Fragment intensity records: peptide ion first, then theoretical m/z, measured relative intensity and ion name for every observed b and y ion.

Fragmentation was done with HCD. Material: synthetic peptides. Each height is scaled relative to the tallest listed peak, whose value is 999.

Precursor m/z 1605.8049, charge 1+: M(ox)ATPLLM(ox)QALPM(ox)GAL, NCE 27
1102.563; 999 b(10) / 989.479; 430 b(9) / 504.249; 411 y(5) / 1286.685; 175 y(12) / 918.442; 129 b(8) / 617.333; 105 y(6) / 790.384; 101 b(7) / 643.348; 100 b(6)
963.464; 71 y(9) / 1474.710; 66 b(14) / 816.428; 60 y(8) / 530.264; 48 b(5) / 1387.732; 47 y(13) / 1346.652; 37 b(12) / 1076.548; 35 y(10) / 320.127; 19 b(3)
1403.673; 17 b(13) / 1199.616; 13 b(11) / 688.370; 13 y(7) / 219.080; 12 b(2) / 417.180; 6 b(4) / 407.196; 4 y(4)

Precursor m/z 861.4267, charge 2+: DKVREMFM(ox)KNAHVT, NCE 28
801.898; 999 b(13)++ / 752.363; 472 b(12)++ / 803.913; 145 y(13)++ / 356.193; 141 y(3) / 427.230; 52 y(4) / 816.403; 46 y(7) / 541.273; 45 y(5) / 1366.661; 42 b(11)
110.071; 40 immonium H / 759.382; 36 b(6) / 906.450; 35 b(7) / 1053.486; 29 b(8) / 1181.581; 28 b(9) / 683.834; 27 b(11)++ / 628.341; 23 b(5) / 669.368; 20 y(6)
499.299; 18 b(4) / 690.332; 16 y(11)++

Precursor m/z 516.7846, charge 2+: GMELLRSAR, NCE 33
175.119; 999 y(1) / 358.232; 925 y(6)++ / 318.112; 717 b(3) / 189.069; 664 b(2) / 333.188; 383 y(3) / 858.450; 287 b(8) / 431.196; 176 b(4) / 422.754; 153 y(7)++
700.381; 111 b(6) / 246.156; 101 y(2) / 488.274; 90 y(8)++ / 787.413; 77 b(7) / 489.289; 73 y(4) / 602.373; 66 y(5) / 301.690; 50 y(5)++ / 544.280; 44 b(5)
245.148; 39 y(4)++ / 844.500; 36 y(7) / 715.457; 34 y(6) / 429.729; 20 b(8)++